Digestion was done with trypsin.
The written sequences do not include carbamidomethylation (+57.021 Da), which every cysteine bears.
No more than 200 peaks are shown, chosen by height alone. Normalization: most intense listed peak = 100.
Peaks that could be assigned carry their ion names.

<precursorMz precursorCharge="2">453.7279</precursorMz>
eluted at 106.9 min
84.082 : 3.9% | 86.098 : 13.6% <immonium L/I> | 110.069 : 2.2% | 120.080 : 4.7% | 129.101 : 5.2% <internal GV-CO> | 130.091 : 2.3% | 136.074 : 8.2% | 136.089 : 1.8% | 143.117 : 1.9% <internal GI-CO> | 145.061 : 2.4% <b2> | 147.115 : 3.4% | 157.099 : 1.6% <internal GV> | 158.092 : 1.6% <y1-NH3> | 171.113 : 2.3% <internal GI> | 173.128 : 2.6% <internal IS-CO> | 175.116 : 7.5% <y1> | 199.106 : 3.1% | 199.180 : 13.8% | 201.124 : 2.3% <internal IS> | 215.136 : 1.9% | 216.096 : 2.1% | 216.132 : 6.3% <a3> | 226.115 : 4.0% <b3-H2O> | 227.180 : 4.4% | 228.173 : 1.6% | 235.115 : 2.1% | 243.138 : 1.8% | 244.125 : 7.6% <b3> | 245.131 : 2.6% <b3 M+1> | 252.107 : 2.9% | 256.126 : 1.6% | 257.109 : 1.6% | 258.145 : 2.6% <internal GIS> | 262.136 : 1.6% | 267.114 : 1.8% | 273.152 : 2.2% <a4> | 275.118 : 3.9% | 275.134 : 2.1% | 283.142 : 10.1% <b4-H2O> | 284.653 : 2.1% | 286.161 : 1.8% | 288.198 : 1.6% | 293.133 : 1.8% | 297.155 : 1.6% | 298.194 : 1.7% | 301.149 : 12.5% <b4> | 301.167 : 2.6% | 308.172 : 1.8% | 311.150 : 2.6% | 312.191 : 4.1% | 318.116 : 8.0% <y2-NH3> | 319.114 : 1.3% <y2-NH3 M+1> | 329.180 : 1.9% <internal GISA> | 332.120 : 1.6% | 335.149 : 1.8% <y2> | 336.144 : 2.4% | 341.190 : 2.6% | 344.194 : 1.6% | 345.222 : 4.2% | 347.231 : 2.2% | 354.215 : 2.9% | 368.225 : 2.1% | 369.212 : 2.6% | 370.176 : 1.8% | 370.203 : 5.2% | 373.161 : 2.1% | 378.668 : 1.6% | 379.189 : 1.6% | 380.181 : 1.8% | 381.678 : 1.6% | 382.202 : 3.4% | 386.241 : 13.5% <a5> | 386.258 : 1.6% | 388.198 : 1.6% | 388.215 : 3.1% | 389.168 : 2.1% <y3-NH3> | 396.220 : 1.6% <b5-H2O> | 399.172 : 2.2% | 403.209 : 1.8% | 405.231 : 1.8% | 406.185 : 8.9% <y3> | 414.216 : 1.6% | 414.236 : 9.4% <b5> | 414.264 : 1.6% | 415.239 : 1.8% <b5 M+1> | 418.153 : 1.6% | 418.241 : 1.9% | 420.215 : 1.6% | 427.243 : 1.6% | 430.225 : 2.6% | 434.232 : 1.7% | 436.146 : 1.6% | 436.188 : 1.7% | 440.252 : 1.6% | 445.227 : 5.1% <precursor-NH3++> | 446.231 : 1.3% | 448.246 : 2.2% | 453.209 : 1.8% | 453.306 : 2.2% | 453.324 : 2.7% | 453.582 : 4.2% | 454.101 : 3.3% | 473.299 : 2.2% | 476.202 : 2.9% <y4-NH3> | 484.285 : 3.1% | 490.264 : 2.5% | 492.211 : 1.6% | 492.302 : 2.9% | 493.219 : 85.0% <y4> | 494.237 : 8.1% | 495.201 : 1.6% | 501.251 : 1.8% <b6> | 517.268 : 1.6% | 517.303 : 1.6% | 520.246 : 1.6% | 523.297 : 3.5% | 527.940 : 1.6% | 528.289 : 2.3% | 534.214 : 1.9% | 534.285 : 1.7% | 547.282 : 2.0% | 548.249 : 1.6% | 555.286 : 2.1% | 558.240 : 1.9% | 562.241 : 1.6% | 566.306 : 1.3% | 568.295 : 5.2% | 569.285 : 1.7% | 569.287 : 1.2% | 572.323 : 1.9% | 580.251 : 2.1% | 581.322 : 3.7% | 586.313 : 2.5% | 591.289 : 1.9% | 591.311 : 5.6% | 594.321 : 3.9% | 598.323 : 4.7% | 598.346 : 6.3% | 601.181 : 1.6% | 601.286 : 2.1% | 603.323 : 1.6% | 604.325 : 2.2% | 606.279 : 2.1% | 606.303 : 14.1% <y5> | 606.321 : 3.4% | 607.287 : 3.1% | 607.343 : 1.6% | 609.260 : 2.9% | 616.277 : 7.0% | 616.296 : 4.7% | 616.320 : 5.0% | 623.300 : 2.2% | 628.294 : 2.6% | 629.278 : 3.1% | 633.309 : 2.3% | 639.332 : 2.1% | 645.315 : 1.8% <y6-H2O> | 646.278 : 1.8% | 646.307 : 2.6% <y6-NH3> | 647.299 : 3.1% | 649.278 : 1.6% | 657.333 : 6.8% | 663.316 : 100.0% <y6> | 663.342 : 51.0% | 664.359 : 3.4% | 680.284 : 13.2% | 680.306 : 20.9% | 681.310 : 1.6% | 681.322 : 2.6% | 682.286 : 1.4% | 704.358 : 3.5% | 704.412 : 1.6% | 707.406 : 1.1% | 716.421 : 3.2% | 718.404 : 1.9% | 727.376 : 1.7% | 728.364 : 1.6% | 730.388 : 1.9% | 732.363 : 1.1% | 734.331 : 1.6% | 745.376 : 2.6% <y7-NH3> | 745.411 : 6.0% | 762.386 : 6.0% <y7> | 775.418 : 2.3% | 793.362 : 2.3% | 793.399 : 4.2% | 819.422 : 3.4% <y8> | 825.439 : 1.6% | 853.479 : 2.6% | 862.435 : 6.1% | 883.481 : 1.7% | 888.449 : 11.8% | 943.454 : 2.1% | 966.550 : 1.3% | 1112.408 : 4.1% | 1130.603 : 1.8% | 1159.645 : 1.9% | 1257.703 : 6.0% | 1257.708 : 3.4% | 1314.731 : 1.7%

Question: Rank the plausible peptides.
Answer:
* SGVGISACR (prob. 90%)